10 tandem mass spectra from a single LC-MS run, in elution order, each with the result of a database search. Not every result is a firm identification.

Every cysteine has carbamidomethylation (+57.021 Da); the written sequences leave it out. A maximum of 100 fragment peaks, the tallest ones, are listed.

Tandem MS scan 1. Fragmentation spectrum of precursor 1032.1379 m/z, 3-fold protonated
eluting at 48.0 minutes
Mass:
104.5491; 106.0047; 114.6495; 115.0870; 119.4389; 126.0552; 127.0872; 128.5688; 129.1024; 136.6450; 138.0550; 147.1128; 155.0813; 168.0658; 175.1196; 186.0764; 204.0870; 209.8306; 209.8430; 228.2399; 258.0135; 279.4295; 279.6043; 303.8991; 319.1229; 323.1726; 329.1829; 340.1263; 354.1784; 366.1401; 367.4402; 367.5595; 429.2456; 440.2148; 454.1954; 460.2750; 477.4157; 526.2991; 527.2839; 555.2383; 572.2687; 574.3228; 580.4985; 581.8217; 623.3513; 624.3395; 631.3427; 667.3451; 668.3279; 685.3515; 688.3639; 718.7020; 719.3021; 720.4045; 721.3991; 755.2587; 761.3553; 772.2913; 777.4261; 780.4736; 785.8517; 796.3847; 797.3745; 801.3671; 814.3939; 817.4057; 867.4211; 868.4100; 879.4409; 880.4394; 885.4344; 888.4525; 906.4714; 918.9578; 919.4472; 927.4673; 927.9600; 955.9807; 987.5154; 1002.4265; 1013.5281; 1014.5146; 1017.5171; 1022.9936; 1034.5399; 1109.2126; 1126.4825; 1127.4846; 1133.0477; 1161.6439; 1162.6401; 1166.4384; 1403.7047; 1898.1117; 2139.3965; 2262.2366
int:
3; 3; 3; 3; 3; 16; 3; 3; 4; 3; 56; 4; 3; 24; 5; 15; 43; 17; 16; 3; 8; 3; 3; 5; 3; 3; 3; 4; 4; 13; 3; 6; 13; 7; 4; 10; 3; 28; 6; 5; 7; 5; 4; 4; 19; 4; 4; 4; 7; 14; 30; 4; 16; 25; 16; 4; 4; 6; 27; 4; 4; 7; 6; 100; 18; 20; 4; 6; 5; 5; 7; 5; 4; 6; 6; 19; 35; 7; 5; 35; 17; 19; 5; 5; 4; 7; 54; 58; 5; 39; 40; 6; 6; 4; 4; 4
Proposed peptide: AGDGNQDDGPQQGPPQQGGQQQQ[+0.9840]GPPPPQGK
Confidence: 80%
What each peak is:
129.1024	y1-H2O
147.1128	y1
429.2456	y4
526.2991	y5
623.3513	y6
720.4045	y7
755.2587	b8-H2O
777.4261	y8
879.4409	y17^2+
906.4714	y9
919.4472	y18-NH3^2+
927.9600	y18^2+
1133.0477	y22^2+
1166.4384	b12-NH3

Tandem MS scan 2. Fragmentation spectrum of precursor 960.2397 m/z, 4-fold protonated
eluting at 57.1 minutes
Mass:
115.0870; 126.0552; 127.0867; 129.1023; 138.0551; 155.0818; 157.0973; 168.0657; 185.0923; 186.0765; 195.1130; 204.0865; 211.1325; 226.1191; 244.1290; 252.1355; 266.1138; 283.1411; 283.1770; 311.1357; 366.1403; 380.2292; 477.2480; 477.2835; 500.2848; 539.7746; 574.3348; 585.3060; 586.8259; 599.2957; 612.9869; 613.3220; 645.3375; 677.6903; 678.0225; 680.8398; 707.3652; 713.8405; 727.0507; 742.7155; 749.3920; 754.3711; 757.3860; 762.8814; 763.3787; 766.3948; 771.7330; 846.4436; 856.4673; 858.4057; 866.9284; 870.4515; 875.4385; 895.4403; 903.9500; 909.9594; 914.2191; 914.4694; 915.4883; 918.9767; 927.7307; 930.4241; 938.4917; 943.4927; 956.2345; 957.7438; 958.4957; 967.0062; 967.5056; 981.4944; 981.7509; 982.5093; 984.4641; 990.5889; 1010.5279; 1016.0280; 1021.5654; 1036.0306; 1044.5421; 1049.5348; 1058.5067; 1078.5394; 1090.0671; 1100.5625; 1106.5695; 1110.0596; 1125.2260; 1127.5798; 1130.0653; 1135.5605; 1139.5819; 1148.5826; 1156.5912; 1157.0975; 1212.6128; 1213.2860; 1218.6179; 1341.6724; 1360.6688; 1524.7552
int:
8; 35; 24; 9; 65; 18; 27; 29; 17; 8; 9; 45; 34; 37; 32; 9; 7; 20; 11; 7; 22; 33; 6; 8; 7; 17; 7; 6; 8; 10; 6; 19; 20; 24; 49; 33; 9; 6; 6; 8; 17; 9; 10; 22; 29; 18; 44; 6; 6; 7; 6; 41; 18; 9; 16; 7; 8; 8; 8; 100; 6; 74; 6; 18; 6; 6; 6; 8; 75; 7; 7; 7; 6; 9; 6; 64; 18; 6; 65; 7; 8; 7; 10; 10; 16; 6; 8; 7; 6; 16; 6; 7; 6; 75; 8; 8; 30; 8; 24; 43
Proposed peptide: SPPGKPQGPPPQGGNQPQGPPPPPGKPQGPPQQGGNRPQ via the M+1 peak
Confidence: 90%
Calculated monoisotopic mass: 3835.9255 Da
Matched intensity: 63%
What each peak is:
127.0867	PG-CO internal
155.0818	PG internal
157.0973	a2
185.0923	b2
195.1130	PP internal
226.1191	y2-H2O
244.1290	y2
252.1355	PPG internal
283.1411	PQG internal
283.1770	PGK internal
380.2292	PPGK internal
477.2480	PQGPP internal
477.2835	PPGKP internal
539.7746	y10^2+
574.3348	PPPPGK internal
612.9869	y18^3+
613.3220	b13^2+
645.3375	y19^3+
677.6903	y20^3+
678.0225	y20^3+ iso1
680.8398	y13^2+
749.3920	b8
754.3711	b16-NH3^2+
762.8814	b16^2+
763.3787	b16^2+ iso1
771.7330	y23^3+
846.4436	b9
866.9284	b18-NH3^2+
870.4515	y17^2+
875.4385	b18^2+
895.4403	b19-NH3^2+
903.9500	b19^2+
918.9767	y18^2+
943.4927	b10
967.5056	y19^2+
981.4944	y9
1016.0280	y20^2+
1036.0306	y21-NH3^2+
1044.5421	y21^2+
1049.5348	b22^2+
1078.5394	y10
1135.5605	y11
1148.5826	y23-NH3^2+
1157.0975	y23^2+
1212.6128	y24-NH3^2+
1360.6688	y13
1524.7552	b16

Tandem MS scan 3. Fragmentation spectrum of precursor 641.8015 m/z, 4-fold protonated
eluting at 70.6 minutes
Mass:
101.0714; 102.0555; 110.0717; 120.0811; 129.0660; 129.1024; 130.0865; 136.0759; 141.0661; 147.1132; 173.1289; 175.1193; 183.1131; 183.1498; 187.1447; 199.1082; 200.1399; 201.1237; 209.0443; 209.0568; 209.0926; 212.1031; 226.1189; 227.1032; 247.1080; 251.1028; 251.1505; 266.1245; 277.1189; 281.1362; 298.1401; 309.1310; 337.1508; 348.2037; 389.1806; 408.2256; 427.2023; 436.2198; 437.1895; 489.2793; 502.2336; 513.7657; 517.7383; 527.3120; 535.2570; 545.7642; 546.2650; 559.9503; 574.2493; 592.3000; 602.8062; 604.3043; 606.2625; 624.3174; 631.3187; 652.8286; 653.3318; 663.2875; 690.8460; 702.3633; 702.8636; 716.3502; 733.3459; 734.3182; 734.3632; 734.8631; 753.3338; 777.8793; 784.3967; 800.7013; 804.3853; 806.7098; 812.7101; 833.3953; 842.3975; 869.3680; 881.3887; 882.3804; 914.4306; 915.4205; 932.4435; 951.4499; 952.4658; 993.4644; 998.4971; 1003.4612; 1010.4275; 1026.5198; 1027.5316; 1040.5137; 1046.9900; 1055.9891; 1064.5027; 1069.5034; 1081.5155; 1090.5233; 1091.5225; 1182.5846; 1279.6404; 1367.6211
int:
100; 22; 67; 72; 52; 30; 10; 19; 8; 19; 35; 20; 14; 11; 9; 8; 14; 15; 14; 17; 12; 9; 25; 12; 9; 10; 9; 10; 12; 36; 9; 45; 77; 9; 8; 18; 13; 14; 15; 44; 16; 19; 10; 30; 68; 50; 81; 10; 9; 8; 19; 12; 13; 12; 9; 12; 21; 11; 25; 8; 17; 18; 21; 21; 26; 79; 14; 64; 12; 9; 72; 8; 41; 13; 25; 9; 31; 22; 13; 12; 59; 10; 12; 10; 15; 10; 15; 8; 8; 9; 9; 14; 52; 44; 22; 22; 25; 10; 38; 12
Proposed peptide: GAGGGHPEAFESSTPLHQAEDSQVR
Confidence: 99%
Calculated monoisotopic mass: 2563.1688 Da
Matched intensity: 53%
What each peak is:
101.0714	a2
102.0555	imm. E
110.0717	imm. H
120.0811	imm. F
129.0660	b2
175.1193	y1
199.1082	TP internal
209.0926	PE-H2O internal
227.1032	PE internal
251.1505	LH internal
266.1245	HQ internal
277.1189	FE internal
298.1401	PEA internal
309.1310	GGGH internal
348.2037	PLH internal
437.1895	b6
489.2793	y4
535.2570	y9^2+
574.2493	PEAFE internal
604.3043	y5
631.3187	y11-H2O^2+
663.2875	b8
690.8460	y12^2+
733.3459	y6
734.3182	b9
734.3632	y13^2+
777.8793	y14^2+
804.3853	y7
812.7101	y23^3+
833.3953	y15-H2O^2+
842.3975	y15^2+
881.3887	b10
914.4306	y8-H2O
915.4205	y8-NH3
932.4435	y8
951.4499	y17^2+
1010.4275	b11
1055.9891	y19-NH3^2+
1064.5027	y19^2+
1069.5034	y9
1182.5846	y10
1279.6404	y11

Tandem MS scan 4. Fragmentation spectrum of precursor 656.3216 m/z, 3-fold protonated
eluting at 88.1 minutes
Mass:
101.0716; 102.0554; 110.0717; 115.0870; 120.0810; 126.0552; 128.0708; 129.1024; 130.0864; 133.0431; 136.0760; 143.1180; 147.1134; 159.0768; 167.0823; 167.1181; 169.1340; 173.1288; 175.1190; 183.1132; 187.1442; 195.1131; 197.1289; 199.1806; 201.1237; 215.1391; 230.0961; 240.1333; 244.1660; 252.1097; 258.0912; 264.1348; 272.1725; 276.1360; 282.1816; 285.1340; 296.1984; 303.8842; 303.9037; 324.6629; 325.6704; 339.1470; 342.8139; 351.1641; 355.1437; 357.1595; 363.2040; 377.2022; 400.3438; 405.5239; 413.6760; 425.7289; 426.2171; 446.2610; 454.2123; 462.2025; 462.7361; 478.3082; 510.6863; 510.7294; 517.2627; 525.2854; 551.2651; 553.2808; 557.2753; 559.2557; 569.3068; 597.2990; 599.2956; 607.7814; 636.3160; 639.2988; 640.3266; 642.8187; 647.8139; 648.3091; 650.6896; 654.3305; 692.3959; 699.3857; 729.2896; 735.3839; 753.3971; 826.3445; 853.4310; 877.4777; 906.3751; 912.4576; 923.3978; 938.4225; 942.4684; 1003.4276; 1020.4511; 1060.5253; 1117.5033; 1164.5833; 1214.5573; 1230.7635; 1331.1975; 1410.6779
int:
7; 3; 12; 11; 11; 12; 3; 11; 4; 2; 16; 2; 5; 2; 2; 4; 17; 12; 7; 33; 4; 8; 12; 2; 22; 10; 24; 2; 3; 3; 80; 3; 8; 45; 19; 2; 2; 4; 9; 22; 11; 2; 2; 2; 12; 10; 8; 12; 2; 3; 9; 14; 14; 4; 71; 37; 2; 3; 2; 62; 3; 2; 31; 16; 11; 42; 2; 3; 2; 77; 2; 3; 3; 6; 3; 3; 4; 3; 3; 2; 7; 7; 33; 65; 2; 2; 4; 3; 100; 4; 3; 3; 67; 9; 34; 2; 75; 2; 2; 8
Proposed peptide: VTVPCPVPPPPPCCHPR
Confidence: 99%
Calculated monoisotopic mass: 1965.9376 Da
Matched intensity: 74%
What each peak is:
110.0717	imm. H
133.0431	imm. C(cam)
167.1181	PP-CO internal
169.1340	VP-CO internal
173.1288	a2
175.1190	y1
183.1132	b2-H2O
195.1131	PP internal
197.1289	VP internal
201.1237	b2
230.0961	PC-CO internal
258.0912	PC internal
272.1725	y2
282.1816	b3-H2O
285.1340	y4^2+
355.1437	PCP internal
357.1595	VPC internal
413.6760	y6^2+
454.2123	VPCP internal
462.2025	y7^2+
510.7294	y8^2+
551.2651	PCPVP internal
557.2753	b5
559.2557	y9^2+
607.7814	y10^2+
636.3160	b6-H2O
654.3305	b6
729.2896	y5
735.3839	b7-H2O
753.3971	b7
826.3445	y6
906.3751	y7-NH3
923.3978	y7
1003.4276	y8-NH3
1020.4511	y8
1117.5033	y9
1214.5573	y10
1410.6779	y12

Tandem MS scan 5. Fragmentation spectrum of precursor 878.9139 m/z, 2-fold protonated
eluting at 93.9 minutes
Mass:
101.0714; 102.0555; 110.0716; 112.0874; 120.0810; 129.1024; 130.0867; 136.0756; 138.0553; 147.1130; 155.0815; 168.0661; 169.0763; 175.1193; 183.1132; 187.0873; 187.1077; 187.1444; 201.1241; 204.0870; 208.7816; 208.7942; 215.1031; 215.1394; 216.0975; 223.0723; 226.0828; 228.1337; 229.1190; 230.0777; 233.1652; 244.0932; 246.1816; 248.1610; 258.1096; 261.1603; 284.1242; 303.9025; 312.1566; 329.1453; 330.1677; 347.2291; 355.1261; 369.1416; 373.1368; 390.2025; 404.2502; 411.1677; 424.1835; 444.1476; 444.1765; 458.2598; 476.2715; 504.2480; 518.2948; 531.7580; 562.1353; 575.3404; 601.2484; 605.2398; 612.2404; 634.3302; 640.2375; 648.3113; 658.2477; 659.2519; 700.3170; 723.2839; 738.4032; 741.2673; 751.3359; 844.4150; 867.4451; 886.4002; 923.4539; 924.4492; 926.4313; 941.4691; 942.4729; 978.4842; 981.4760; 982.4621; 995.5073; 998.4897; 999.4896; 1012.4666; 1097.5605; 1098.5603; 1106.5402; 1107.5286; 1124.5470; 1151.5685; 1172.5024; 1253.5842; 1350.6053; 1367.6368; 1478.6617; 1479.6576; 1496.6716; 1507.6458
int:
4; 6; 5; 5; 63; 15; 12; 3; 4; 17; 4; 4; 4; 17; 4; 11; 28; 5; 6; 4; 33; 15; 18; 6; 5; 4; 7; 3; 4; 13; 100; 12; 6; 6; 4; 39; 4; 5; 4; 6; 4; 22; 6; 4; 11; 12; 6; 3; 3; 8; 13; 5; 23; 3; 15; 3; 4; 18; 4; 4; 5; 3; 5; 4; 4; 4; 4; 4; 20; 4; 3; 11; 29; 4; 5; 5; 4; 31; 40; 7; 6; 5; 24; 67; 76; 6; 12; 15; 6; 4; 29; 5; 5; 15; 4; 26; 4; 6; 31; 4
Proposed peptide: FIENEEQEYVQ[+0.9840]TVK
Confidence: 90%
Calculated monoisotopic mass: 1755.8203 Da
Matched intensity: 50%
What each peak is:
101.0714	imm. Q
102.0555	imm. E
120.0810	imm. F
129.1024	y1-H2O
130.0867	y1-NH3
136.0756	imm. Y
147.1130	y1
183.1132	TV-H2O internal
201.1241	TV internal
216.0975	EN-CO internal
226.0828	EN-H2O internal
229.1190	VQ[+0.9840] internal
233.1652	a2
244.0932	EN internal
246.1816	y2
258.1096	EQ internal
261.1603	b2
312.1566	VQ[+0.9840]T-H2O internal
330.1677	VQ[+0.9840]T internal
347.2291	y3
355.1261	ENE-H2O internal
373.1368	ENE internal
390.2025	b3
458.2598	y4-H2O
476.2715	y4
504.2480	b4
575.3404	y5
738.4032	y6
867.4451	y7
978.4842	y8-NH3
995.5073	y8
1106.5402	y9-H2O
1107.5286	y9-NH3
1124.5470	y9
1253.5842	y10
1350.6053	y11-NH3
1367.6368	y11
1478.6617	y12-H2O
1479.6576	y12-NH3
1496.6716	y12

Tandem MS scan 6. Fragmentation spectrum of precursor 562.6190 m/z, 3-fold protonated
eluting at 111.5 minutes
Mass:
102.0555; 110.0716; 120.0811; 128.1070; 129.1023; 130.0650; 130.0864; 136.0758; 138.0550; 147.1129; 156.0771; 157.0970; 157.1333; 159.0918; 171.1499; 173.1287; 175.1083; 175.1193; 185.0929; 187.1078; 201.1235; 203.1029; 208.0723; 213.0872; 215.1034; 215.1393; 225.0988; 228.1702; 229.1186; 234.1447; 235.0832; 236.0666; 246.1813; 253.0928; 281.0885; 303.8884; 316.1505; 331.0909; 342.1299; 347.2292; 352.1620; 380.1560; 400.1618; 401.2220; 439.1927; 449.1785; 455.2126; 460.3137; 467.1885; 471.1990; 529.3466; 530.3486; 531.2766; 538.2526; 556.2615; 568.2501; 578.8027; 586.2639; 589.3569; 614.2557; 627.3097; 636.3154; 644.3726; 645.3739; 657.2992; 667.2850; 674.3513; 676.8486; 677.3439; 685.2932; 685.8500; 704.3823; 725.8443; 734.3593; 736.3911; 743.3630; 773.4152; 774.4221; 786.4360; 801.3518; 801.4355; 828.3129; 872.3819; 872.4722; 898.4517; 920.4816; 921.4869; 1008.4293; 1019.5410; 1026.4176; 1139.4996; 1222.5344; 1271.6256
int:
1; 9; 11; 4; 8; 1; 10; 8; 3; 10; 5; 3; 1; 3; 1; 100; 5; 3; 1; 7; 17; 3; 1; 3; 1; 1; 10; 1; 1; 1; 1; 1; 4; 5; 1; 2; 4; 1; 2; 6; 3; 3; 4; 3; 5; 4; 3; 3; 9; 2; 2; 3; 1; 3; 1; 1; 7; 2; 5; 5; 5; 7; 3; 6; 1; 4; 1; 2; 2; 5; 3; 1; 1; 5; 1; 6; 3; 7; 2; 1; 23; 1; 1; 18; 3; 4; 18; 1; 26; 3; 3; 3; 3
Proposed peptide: SLDVN[+0.9840]HFAPDELTVK
Confidence: 99%
Calculated monoisotopic mass: 1684.8308 Da
Matched intensity: 70%
What each peak is:
102.0555	imm. E
110.0716	imm. H
120.0811	imm. F
129.1023	y1-H2O
130.0864	y1-NH3
147.1129	y1
173.1287	a2
185.0929	PD-CO internal
187.1078	DV-CO internal
201.1235	b2
213.0872	PD internal
215.1034	DV internal
215.1393	LT internal
225.0988	N[+0.9840]H-CO internal
228.1702	y2-H2O
229.1186	LD internal
246.1813	y2
253.0928	N[+0.9840]H internal
316.1505	b3
342.1299	PDE internal
347.2292	y3
352.1620	VN[+0.9840]H internal
400.1618	N[+0.9840]HF internal
401.2220	y7^2+
455.2126	PDEL internal
460.3137	y4
467.1885	DVN[+0.9840]H internal
471.1990	N[+0.9840]HFA internal
556.2615	PDELT internal
578.8027	y10^2+
589.3569	y5
627.3097	y11-H2O^2+
636.3154	y11^2+
676.8486	y12-H2O^2+
677.3439	y12-NH3^2+
685.8500	y12^2+
704.3823	y6
734.3593	y13-H2O^2+
743.3630	y13^2+
801.4355	y7
872.4722	y8
1019.5410	y9
1271.6256	y11

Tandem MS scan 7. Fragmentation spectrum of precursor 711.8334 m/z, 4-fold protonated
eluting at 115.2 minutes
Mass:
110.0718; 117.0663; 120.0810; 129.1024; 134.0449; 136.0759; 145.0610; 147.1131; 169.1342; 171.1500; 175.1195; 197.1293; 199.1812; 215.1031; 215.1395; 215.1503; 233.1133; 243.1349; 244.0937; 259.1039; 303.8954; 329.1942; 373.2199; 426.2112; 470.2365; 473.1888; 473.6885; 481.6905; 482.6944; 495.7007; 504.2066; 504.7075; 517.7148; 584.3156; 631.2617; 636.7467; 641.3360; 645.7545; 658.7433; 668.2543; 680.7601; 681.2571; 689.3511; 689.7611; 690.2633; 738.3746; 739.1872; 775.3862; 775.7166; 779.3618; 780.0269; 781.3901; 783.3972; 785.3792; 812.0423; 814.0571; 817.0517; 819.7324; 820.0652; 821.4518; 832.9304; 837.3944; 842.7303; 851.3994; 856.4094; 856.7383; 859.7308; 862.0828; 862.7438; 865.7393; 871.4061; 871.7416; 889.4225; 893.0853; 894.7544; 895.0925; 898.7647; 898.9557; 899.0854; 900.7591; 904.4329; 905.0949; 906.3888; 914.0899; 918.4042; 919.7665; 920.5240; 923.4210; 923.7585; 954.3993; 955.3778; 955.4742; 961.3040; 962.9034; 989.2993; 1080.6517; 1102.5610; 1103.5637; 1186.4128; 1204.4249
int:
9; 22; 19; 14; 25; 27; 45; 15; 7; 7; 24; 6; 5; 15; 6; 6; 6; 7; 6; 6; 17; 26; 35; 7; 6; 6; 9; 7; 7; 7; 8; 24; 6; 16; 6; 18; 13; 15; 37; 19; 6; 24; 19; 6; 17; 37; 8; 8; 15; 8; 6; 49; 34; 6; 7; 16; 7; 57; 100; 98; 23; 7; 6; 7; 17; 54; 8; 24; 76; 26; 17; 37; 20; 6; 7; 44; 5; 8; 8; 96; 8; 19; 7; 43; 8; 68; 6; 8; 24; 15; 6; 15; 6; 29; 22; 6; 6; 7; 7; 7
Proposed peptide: SGNEDEFRNMVTRCNNVGVRIYVD
Confidence: 99%
Calculated monoisotopic mass: 2843.3079 Da
Matched intensity: 51%
What each peak is:
117.0663	a2
120.0810	imm. F
134.0449	y1
136.0759	imm. Y
145.0610	b2
215.1031	y2-H2O
233.1133	y2
244.0937	NE internal
259.1039	b3
631.2617	b11-H2O^2+
689.3511	y17^3+
738.3746	y18^3+
779.3618	b20^3+
781.3901	y19^3+
783.3972	y13^2+
817.0517	b21^3+
819.7324	y20^3+
820.0652	y20^3+ iso1
821.4518	y7
832.9304	y14^2+
862.7438	y21^3+
871.4061	b22^3+
871.7416	b22^3+ iso1
900.7591	y22^3+
904.4329	b23^3+
919.7665	y23^3+
920.5240	y8
954.3993	b16-NH3^2+
955.4742	y16^2+
962.9034	b16^2+

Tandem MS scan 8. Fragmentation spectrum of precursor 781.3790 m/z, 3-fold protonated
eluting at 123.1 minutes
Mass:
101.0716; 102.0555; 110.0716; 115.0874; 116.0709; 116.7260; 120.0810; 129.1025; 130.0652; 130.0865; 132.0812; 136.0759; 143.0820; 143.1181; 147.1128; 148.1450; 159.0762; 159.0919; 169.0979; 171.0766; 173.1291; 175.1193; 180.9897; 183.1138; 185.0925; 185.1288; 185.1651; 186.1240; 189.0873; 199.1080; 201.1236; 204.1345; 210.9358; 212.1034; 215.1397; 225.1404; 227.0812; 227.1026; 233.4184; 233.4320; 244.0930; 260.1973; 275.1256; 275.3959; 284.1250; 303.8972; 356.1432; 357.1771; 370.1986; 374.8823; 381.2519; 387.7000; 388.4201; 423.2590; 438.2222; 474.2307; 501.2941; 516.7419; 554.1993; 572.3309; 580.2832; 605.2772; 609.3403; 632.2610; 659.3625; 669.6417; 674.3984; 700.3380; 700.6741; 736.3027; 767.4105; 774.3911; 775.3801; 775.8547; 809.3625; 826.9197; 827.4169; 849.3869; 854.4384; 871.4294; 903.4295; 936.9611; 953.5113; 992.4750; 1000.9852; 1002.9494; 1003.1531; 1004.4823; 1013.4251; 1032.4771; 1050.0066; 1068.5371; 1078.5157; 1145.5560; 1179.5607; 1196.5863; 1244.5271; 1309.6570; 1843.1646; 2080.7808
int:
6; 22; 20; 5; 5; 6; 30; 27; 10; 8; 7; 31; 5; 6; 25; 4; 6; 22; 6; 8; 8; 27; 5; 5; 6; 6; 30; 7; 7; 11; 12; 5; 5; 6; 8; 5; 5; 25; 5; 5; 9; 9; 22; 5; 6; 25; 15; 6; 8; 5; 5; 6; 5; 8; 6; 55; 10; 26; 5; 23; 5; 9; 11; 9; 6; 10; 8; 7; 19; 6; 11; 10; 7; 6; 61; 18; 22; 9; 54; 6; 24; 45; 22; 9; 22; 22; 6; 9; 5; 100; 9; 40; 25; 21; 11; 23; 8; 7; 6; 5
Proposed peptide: HHLLASDEEIQDVSGTWYLK via the M+1 peak
Confidence: 75%
Competing matches: HHLLASDEEIQ[+0.9840]DVSGTWYLK (prob. 10%)
The 1 Da shift has two readings: isotope or deamidation.
What each peak is, assuming the first:
101.0716	imm. Q
102.0555	imm. E
110.0716	imm. H
129.1025	y1-H2O
130.0865	y1-NH3
136.0759	imm. Y
147.1128	y1
159.0919	imm. W
260.1973	y2
275.1256	b2
357.1771	IQD internal
370.1986	b3-H2O
387.7000	b7^2+
423.2590	y3
501.2941	b4
516.7419	b9^2+
572.3309	b5
609.3403	y4
659.3625	b6
767.4105	y6
774.3911	b7
775.3801	p-NH3^3+
854.4384	y7
903.4295	b8
953.5113	y8
1004.4823	a9
1032.4771	b9
1068.5371	y9
1145.5560	b10
1179.5607	y10-NH3
1196.5863	y10

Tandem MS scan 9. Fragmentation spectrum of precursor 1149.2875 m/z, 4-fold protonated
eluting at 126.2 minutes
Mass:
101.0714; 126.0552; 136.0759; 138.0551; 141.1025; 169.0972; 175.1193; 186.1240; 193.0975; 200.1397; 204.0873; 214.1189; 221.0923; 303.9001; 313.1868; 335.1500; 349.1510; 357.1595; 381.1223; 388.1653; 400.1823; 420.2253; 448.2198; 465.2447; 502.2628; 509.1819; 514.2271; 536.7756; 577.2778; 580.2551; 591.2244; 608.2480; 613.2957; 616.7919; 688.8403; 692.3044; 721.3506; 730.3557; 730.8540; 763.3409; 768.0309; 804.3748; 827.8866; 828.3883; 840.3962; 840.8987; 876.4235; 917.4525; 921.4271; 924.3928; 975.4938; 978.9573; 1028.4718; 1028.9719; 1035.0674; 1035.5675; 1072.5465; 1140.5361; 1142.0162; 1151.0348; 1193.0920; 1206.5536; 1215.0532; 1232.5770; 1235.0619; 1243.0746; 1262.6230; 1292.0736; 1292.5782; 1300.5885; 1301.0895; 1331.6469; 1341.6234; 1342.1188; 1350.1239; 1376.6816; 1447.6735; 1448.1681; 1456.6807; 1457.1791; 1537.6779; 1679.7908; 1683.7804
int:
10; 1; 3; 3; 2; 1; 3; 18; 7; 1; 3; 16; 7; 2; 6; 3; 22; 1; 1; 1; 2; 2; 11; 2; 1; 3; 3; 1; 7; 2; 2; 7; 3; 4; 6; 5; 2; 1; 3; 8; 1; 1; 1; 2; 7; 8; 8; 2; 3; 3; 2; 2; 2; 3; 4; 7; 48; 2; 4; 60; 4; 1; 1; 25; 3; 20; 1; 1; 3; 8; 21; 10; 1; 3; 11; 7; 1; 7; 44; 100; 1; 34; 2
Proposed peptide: WYN[+0.9840]GHRPEPGLGGGDFETFENLRQRGYQVCPVLADIECR
Confidence: 60%
Competing matches: WYNGHRPEPGLGGGDFETFEN[+0.9840]LRQRGYQVCPVLADIECR (prob. 10%); WYNGHRPEPGLGGGDFETFENLRQRGYQVCPVLADIECR via the M+1 peak (prob. 10%); WYNGHRPEPGLGGGDFETFENLRQ[+0.9840]RGYQVCPVLADIECR (prob. 5%)
What each peak is, assuming the first:
101.0714	imm. Q
136.0759	imm. Y
175.1193	y1
335.1500	y2
349.1510	GYQ internal
357.1595	VCP internal
388.1653	QVC internal
448.2198	GYQV internal
536.7756	y9^2+
577.2778	y4
616.7919	y10^2+
692.3044	y5
721.3506	y12-H2O^2+
730.3557	y12^2+
763.3409	y6
840.3962	y14^2+
840.8987	y14^2+ iso1
876.4235	y7
975.4938	y8
1072.5465	y9
1232.5770	y10
1331.6469	y11
1679.7908	y14

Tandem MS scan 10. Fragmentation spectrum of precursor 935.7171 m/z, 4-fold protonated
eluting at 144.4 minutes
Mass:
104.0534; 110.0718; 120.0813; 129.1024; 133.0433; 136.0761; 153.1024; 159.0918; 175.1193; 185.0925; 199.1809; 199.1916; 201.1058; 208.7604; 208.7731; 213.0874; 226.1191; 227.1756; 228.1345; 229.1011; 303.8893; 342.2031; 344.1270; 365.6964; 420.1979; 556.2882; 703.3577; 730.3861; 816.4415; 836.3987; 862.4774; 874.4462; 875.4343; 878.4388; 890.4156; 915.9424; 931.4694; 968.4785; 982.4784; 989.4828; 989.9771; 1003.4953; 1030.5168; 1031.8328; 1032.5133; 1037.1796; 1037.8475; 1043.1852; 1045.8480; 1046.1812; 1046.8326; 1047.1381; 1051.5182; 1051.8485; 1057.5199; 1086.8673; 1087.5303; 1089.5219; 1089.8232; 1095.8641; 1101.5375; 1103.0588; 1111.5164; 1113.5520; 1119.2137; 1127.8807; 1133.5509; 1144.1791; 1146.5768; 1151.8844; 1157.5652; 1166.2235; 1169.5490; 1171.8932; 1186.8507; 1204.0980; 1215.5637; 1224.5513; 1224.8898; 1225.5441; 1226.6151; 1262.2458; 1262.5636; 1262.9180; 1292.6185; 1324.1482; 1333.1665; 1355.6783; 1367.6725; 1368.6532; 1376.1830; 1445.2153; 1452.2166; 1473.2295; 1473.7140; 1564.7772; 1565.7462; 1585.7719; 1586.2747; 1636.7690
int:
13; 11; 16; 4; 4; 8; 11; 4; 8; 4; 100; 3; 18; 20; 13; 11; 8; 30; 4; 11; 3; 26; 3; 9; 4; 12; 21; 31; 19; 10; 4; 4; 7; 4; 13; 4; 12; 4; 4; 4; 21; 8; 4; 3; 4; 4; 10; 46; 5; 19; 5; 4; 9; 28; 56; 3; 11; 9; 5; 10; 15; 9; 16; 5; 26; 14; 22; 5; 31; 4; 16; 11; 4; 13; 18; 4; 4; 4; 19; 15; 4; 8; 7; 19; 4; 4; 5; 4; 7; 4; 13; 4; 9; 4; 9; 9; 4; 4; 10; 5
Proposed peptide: LIDPMPQGHSSQ[+0.9840]RSIIWRPSFSEGTDLFSFFR
Confidence: 95%
Calculated monoisotopic mass: 3738.8253 Da
Matched intensity: 47%
What each peak is:
104.0534	imm. M
110.0718	imm. H
120.0813	imm. F
159.0918	imm. W
175.1193	y1
185.0925	PS internal
199.1809	a2
201.1058	PM-CO internal
213.0874	DP internal
226.1191	PQ internal
227.1756	b2
229.1011	PM internal
342.2031	b3
344.1270	DPM internal
420.1979	PQGH internal
556.2882	y4
703.3577	y5
816.4415	y6
931.4694	y7
982.4784	y25^3+
989.4828	b9
989.9771	y16^2+
1032.5133	y8
1057.5199	y27^3+
1103.0588	y18^2+
1133.5509	y29^3+
1146.5768	y19^2+
1171.8932	y30^3+
1324.1482	y22-NH3^2+
1367.6725	y23-NH3^2+
1376.1830	y23^2+
1473.2295	y25^2+
1585.7719	y27^2+
1586.2747	y27^2+ iso1
1636.7690	y14

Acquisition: Sample origin: Homo sapiens. Conditions of this sample: material: stimulated saliva; extract: LysC and trypsin digest; method: nano-LC C18 reversed phase, Q Exactive HF, top12 DDA HCD. The data were collected using HCD fragmentation.